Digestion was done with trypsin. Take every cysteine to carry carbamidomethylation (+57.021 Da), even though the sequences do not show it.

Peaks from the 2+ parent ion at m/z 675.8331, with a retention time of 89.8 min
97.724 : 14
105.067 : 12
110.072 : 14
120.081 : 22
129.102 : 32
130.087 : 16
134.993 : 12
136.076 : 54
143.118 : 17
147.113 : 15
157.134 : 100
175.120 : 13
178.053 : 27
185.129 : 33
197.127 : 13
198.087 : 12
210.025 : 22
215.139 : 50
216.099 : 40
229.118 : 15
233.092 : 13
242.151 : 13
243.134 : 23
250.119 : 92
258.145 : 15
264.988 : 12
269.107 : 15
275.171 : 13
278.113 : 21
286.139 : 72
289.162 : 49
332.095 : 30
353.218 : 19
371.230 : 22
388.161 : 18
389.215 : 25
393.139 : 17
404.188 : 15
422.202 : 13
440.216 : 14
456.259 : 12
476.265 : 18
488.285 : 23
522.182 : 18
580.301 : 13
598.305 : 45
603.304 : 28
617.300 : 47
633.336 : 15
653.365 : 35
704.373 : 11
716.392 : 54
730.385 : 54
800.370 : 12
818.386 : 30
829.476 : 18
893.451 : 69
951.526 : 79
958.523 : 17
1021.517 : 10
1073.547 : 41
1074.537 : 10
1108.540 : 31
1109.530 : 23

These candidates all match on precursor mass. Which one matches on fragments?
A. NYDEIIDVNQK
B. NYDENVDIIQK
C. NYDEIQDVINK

It's A: NYDEIIDVNQK. Count of matched b and y ions: 12 for A, 8 for B and 8 for C.

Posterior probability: 0.99
Assignments: y1+ at 147.113; y2+ at 275.171; y3+ at 389.215; y4+ at 488.285; y5+ at 603.304; y6+ at 716.392; y7+ at 829.476; y8+ at 958.523; y9+ at 1073.547; b2+ at 278.113; b3+ at 393.139; b4+ at 522.182; y1-H2O+ at 129.102; y1-NH3+ at 130.087; y2-NH3+ at 258.145; a2+ at 250.119; imm(Y) at 136.076
Another precursor seems to contribute: ELSQYINVDNR, 2+, precursor 675.84. Ions: y1+ at 175.120; b2+ at 243.134; y2+ at 289.162; y3+ at 404.188; y5+ at 617.300; y6+ at 730.385; y7+ at 893.451; y9+ at 1108.540